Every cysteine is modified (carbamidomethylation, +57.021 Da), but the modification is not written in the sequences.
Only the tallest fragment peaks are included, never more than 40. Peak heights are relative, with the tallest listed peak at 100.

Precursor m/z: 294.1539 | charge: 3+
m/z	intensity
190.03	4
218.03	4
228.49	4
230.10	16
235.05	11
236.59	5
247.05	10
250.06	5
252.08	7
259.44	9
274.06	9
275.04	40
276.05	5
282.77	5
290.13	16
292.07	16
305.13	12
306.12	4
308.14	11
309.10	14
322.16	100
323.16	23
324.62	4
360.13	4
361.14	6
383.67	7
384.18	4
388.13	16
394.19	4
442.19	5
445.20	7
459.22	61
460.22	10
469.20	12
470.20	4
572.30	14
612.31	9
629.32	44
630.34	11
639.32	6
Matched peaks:
  235.05 b2-NH3+
  252.08 b2+
  292.07 b3-NH3+
  305.13 y2-NH3+
  309.10 b3+
  322.16 y2+
  383.67 y6++
  442.19 y3-NH3+
  459.22 y3+
  460.22 y3+ 13C
  572.30 y4+
  612.31 y5-NH3+
  629.32 y5+
  630.34 y5+ 13C
Best candidate: NHGIHFR, confident
Mods: none
Calculated monoisotopic mass: 879.4464 Da
Source protein: Ribulose bisphosphate carboxylase large chain (rbcL, P00878)
Protein positions: 306-312
Observed mass: 879.440 Da

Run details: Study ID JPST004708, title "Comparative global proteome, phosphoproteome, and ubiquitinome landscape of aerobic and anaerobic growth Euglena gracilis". Biological source: Euglena gracilis. Conditions of this sample: strain: NIES-48; material: cells; treatment: aerobic; medium: nitrogen-free modified Cramer-Myers medium pH 3.5; extract: K-epsilon-GG ubiquitin remnant peptide enrichment; method: timsTOF HT, 60 min gradient, DDA. The peptides come from proteins digested with trypsin. Expect fragment mass errors of up to 0.5 m/z.